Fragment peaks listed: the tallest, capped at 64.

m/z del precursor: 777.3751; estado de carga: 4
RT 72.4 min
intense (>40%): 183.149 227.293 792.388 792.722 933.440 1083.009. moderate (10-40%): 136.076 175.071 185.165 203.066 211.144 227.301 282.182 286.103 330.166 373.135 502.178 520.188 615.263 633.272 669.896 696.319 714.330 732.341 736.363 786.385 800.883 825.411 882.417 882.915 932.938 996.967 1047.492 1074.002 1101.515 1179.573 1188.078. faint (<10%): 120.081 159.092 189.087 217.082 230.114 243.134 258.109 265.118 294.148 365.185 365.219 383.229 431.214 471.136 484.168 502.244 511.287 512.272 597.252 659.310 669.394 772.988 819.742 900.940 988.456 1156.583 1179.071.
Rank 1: DSTSELVPIATQTYEAWLGHEYLHAM(ox)K
Match confidence: secure, 99%
Modifications: oxidation on M26
Calculated mass: 3105.4754 Da
Protein: Melanotransferrin (MELTF, P08582)
Organism: Homo sapiens
Stretches of unproven order: D1-S2, T3-E5, P8-I9, A16-L18, G19-L23, M26-K27
Peaks accounted for:
mz,ion
792.722,y(20)+++ iso1
792.388,y(20)+++
183.149,internal PI-CO
933.440,y(15)++ iso1
1083.009,y(18)++
1188.078,y(20)++
882.915,y(14)++ iso1
932.938,y(15)++
1047.492,y(17)++
633.272,b(6)
211.144,internal PI
330.166,internal SEL
732.341,b(7)
282.182,internal PIA
286.103,b(3)-H2O
882.417,y(14)++
996.967,y(16)++
520.188,b(5)
502.178,b(5)-H2O
1179.573,y(20)-NH3++
1101.515,y(9)
175.071,a(2)
373.135,b(4)-H2O
615.263,b(6)-H2O
714.330,b(7)-H2O
1074.002,y(18)-H2O++
203.066,b(2)
136.076,immonium Y
800.883,y(13)++
736.363,y(12)++
825.411,y(21)+++
1179.071,y(20)-H2O++
243.134,internal EL
988.456,y(16)-NH3++
230.114,internal TQ
217.082,internal SE
511.287,internal PIATQ
365.185,y(3)
431.214,internal TSEL
294.148,y(2)
900.940,y(15)-CH4SO++
159.092,immonium W
189.087,internal ST
383.229,internal PIAT
502.244,y(4)
265.118,internal TY

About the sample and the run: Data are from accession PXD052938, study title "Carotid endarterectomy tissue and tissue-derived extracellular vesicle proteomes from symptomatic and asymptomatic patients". The origin of the sample is Homo sapiens. The peptides come from proteins digested with trypsin. Fragmentation by HCD; spectra measured on Orbitrap Exploris 480.